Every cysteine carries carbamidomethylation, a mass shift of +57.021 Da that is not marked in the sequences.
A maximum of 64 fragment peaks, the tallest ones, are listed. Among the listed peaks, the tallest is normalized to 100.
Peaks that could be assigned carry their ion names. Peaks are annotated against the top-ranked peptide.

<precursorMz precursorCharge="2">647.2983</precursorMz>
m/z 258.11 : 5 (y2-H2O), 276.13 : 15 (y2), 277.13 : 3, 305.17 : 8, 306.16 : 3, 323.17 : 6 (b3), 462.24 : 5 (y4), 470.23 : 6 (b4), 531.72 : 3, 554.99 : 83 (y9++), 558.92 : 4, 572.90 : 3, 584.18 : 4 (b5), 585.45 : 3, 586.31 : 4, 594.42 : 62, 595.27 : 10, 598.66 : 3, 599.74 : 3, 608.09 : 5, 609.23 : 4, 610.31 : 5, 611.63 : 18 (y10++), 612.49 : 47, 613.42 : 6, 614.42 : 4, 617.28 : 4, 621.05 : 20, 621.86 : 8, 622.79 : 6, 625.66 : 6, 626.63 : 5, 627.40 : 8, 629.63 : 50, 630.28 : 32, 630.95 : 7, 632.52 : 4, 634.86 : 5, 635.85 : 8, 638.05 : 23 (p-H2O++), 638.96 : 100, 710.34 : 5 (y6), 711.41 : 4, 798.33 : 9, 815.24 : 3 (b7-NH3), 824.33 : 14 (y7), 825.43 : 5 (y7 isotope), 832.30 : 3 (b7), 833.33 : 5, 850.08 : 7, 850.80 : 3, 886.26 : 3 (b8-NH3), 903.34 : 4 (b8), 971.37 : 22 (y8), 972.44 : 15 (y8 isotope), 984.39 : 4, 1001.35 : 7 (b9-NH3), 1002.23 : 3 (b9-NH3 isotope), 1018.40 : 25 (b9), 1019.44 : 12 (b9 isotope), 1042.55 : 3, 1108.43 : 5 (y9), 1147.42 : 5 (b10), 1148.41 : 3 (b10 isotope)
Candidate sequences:
* ANHFNTFADEK 99%
Monoisotopic mass: 1292.5786 Da; Intensity explained: 38%; Bond coverage: 9 of 10; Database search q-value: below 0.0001; From protein: Phosphoglucomutase (B2M23_05965, A0AAC9W2L6); Location: 474-484; Observed mass: 1292.582 Da; Residues whose order the peaks leave open: T6-F7

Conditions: Species sampled: Eubacterium limosum. Sample details: strain: ATCC 8486; genome: CP019962.1; material: cells; treatment: gamma-butyrobetaine as growth substrate; dose: 50 mM; medium: defined anaerobic low salt medium. Digestion was done with trypsin. Acquisition was done on Orbitrap Fusion. Expect fragment mass errors of up to 0.5 m/z.